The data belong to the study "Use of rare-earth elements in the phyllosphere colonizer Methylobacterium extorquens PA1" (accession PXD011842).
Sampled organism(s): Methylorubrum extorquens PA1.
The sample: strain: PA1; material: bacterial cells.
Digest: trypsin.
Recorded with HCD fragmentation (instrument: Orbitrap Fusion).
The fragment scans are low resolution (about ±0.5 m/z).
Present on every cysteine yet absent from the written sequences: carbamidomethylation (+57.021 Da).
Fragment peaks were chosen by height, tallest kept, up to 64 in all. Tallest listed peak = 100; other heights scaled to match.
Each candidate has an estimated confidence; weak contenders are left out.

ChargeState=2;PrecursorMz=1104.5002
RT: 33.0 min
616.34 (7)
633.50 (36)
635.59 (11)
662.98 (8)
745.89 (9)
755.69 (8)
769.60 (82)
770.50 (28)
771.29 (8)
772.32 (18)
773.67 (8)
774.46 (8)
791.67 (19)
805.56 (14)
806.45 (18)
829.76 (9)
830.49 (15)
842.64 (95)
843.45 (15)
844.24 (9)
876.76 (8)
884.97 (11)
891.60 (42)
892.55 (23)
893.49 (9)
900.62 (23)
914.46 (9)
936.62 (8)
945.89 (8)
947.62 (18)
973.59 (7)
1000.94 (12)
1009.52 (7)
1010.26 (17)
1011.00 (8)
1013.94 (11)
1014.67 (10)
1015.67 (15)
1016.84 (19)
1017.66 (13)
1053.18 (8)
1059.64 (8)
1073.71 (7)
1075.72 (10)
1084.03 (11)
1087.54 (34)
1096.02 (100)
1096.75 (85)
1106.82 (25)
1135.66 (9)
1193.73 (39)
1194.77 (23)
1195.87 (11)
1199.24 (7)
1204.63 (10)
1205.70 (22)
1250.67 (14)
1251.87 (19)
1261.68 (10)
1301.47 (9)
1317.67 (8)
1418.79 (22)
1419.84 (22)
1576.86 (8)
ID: FFDDHKTNGAQAAGDQGLCR 0.99
Modified residues: only the fixed ones
Theoretical neutral mass: 2206.9814 Da
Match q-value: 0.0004
Protein match: Uncharacterized protein (BK022_23385, A0A1S1P0S4)
Protein positions: 14-33
Taxon: Methylorubrum extorquens
Measured neutral mass: 2206.986 Da
Stretches of unproven order: F1-D4, H5-K6, N8-A10, G14-D15, Q16-R20
Annotated peaks:
616.34 (7) y5-NH3
633.50 (36) y5
635.59 (11) unassigned
662.98 (8) unassigned
745.89 (9) unassigned
755.69 (8) unassigned
769.60 (82) unassigned
770.50 (28) unassigned
771.29 (8) unassigned
772.32 (18) unassigned
773.67 (8) b6-NH3
774.46 (8) unassigned
791.67 (19) unassigned
805.56 (14) y7
806.45 (18) unassigned
829.76 (9) unassigned
830.49 (15) unassigned
842.64 (95) y16++
843.45 (15) unassigned
844.24 (9) unassigned
876.76 (8) y8
884.97 (11) unassigned
891.60 (42) b7
892.55 (23) b7 13C
893.49 (9) unassigned
900.62 (23) unassigned
914.46 (9) unassigned
936.62 (8) unassigned
945.89 (8) unassigned
947.62 (18) y9
973.59 (7) unassigned
1000.94 (12) unassigned
1009.52 (7) unassigned
1010.26 (17) unassigned
1011.00 (8) unassigned
1013.94 (11) unassigned
1014.67 (10) unassigned
1015.67 (15) unassigned
1016.84 (19) unassigned
1017.66 (13) unassigned
1053.18 (8) unassigned
1059.64 (8) unassigned
1073.71 (7) unassigned
1075.72 (10) y10
1084.03 (11) unassigned
1087.54 (34) unassigned
1096.02 (100) unassigned
1096.75 (85) unassigned
1106.82 (25) unassigned
1135.66 (9) unassigned
1193.73 (39) unassigned
1194.77 (23) unassigned
1195.87 (11) unassigned
1199.24 (7) unassigned
1204.63 (10) unassigned
1205.70 (22) unassigned
1250.67 (14) unassigned
1251.87 (19) unassigned
1261.68 (10) b11
1301.47 (9) unassigned
1317.67 (8) y13
1418.79 (22) y14
1419.84 (22) y14 13C
1576.86 (8) unassigned